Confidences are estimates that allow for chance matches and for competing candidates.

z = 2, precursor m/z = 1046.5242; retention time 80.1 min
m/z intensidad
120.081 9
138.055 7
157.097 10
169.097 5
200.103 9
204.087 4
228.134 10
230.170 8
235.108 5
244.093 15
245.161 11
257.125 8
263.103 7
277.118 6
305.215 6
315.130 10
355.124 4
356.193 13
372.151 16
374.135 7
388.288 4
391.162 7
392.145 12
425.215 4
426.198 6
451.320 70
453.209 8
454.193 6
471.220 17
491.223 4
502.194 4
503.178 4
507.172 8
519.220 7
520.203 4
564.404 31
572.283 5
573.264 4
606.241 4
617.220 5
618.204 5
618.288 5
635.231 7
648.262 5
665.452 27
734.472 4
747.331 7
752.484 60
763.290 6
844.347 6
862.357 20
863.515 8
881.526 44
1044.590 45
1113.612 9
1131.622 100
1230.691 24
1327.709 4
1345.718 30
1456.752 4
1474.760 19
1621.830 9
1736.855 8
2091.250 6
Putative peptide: VGAQDFEDVSYESTLK[+304.2071] (near certain)
PTMs: a TMTpro tag on K16; Formula: C86[13C]7H143N19[15N]2O33; Calculated monoisotopic mass: 2091.0333 Da; Precursor mass error: +0.3 ppm; Intensity explained: 86%; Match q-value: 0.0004; Protein: Thimet oligopeptidase (Thop1, P24155); Protein positions: 51-66; Measured neutral mass: 2091.034 Da; Residues whose order the peaks leave open: V1-G2
Labelled peaks:
* 451.320 = y1
* 564.404 = y2
* 665.452 = y3
* 752.484 = y4
* 881.526 = y5
* 1044.590 = y6
* 1131.622 = y7
* 1230.691 = y8
* 1345.718 = y9
* 1474.760 = y10
* 1621.830 = y11
* 1736.855 = y12
* 157.097 = b2
* 228.134 = b3
* 356.193 = b4
* 471.220 = b5
* 618.288 = b6
* 747.331 = b7
* 862.357 = b8
* 734.472 = y4-H2O
* 863.515 = y5-H2O
* 1113.612 = y7-H2O
* 1327.709 = y9-H2O
* 1456.752 = y10-H2O
* 453.209 = b5-H2O
* 454.193 = b5-NH3
* 844.347 = b8-H2O
* 200.103 = AQ internal
* 235.108 = DF-CO internal
* 244.093 = QD internal
* 257.125 = GAQ internal
* 263.103 = DF internal
* 277.118 = FE internal
* 315.130 = AQD internal
* 372.151 = GAQD internal
* 374.135 = DFE-H2O internal
* 391.162 = QDF internal
* 392.145 = DFE internal
* 507.172 = DFED internal
* 520.203 = QDFE internal
* 120.081 = immonium F
* 305.215 = intact tag

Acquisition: Material from Rattus norvegicus was analysed. Recorded for this sample: material: hippocampus; time: young adult (8 weeks old at start); tmt mix: ethanol gavage and water gavage rats; fraction: 8. Digestion was done with trypsin. Instrument | Q Exactive HF.